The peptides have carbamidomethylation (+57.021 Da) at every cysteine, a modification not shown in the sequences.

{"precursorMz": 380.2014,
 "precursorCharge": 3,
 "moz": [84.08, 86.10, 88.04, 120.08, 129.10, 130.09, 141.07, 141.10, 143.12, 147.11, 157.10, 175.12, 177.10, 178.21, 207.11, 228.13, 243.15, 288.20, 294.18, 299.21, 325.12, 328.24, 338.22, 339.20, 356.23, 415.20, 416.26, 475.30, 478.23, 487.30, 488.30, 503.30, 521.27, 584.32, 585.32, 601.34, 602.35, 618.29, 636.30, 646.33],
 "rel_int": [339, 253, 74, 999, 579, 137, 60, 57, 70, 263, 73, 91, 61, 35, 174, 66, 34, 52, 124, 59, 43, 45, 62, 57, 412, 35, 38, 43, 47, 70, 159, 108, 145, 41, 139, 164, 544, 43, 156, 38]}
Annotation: 147.11 [y1] | 243.15 [b2] | 356.23 [b3] | 129.10 [y1-H2O] | 130.09 [y1-NH3] | 338.22 [b3-H2O] | 339.20 [b3-NH3] | 328.24 [a3] | 84.08 [imm. K-NH3] | 86.10 [imm. L/I]
Call: KNIS(+79.97)IINEK
Match confidence: 99%
Modifications: phosphorylation on S4
Chemical formula: C46H84N13O18P
Share of listed intensity explained: 36%
Backbone bonds with an ion: 3 of 8
Stretches of unproven order: K1-N2, S4-E8

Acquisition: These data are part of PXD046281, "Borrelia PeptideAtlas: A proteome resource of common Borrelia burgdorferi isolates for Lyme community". The sample under study is from Borreliella burgdorferi. Sample conditions: run type: fraction series; strain: B31-5A4; extract: total proteome, high pH reversed-phase fractionation; fraction: fraction 11.